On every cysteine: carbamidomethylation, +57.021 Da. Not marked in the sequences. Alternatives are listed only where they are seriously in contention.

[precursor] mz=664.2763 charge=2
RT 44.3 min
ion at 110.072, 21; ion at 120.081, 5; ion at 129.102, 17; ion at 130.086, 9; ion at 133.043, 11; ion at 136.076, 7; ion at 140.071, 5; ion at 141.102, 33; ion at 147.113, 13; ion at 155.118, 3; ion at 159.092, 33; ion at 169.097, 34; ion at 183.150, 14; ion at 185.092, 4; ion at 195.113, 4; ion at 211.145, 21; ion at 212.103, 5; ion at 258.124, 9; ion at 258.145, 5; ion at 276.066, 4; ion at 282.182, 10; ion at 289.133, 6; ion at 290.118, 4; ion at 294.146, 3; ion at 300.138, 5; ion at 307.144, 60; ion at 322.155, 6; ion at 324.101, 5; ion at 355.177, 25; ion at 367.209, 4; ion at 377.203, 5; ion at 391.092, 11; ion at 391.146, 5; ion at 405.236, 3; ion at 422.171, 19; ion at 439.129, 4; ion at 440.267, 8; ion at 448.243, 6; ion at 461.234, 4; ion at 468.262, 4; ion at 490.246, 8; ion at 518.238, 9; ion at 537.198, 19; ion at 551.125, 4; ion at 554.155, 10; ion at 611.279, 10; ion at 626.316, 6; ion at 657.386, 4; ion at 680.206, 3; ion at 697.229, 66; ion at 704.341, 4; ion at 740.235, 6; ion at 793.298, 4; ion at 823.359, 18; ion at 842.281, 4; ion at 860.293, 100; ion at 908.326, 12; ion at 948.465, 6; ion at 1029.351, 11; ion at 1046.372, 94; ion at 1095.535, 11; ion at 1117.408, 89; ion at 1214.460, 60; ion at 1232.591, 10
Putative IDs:
1. IPAWYCDDCK, probability 0.99
PTMs: only the fixed ones
Calculated mass: 1326.5373 Da
Precursor error: +0.6 ppm
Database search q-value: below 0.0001
Measured neutral mass: 1326.538 Da
Labelled peaks:
y1-H2O	129.102
y1-NH3	130.086
immonium C(cam)	133.043
immonium Y	136.076
internal-PA-CO	141.102
y1	147.113
immonium W	159.092
internal-PA	169.097
a2	183.150
b2	211.145
internal-AW	258.124
internal-CD	276.066
b3	282.182
y2-H2O	289.133
y2-NH3	290.118
y2	307.144
internal-YC	324.101
internal-PAW	355.177
internal-CDD	391.092
y3	422.171
internal-YCD	439.129
a4	440.267
b4	468.262
internal-PAWY	518.238
y4	537.198
internal-CDDC	551.125
internal-YCDD	554.155
y5-NH3	680.206
y5	697.229
internal-PAWYCD	793.298
y6-H2O	842.281
y6	860.293
y7-NH3	1029.351
y7	1046.372
y8	1117.408
y9	1214.460
Likely also present: QTVVSEIHFEGNTVATEK (3+, m/z 663.67): y3 377.203, y4 448.243, y9 948.465, y10 1095.535, y11 1232.591

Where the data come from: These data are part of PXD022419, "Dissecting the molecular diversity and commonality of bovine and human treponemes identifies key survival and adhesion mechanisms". Experimental condition: organism: Treponema phagedenis; material: cell pellet. The digest was prepared with trypsin. Acquisition was done on Q Exactive.